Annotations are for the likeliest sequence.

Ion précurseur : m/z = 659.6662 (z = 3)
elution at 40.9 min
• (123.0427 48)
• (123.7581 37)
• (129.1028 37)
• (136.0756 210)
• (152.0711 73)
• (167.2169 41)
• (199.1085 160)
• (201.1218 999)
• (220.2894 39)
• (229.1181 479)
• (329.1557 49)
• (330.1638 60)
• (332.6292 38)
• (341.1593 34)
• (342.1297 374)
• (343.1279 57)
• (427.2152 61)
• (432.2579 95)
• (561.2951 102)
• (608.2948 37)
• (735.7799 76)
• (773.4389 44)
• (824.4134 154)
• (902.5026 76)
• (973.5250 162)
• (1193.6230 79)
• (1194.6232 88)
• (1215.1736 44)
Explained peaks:
| m/z | ion |
|---|---|
| 201.1218 | a2 |
| 229.1181 | b2 |
| 342.1297 | int. PED |
| 136.0756 | Imm-Y |
| 973.5250 | y8 |
| 199.1085 | int. TP |
| 824.4134 | y14²⁺ |
| 561.2951 | y4 |
| 432.2579 | y3 |
| 1194.6232 | y10 isotope |
| 1193.6230 | y10 |
| 902.5026 | y7 |
| 427.2152 | b4 |
| 330.1638 | b3 |
| 773.4389 | y6 |
| 129.1028 | y1-H2O |
Call: DLTPEDLGYAELVEERK
Confidence: confident
Modifications: none | Source protein: Thermosome subunit (PFDSM3638_09940, A0A5C0XS07) | Protein's organism: Pyrococcus furiosus

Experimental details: The specimen is from Pyrococcus furiosus. Experimental condition: strain: HisOnly; material: His-tag affinity eluate from cell lysate; genotype: plasmid expressing 6xHis-tag only; treatment: pulldown bait: His-tag only (control); time: 12 hours growth; medium: half-strength SME with yeast extract, peptone, pyruvate; setting: 95 °C, anaerobic. The proteins had been digested by trypsin. Instrument = Q Exactive HF.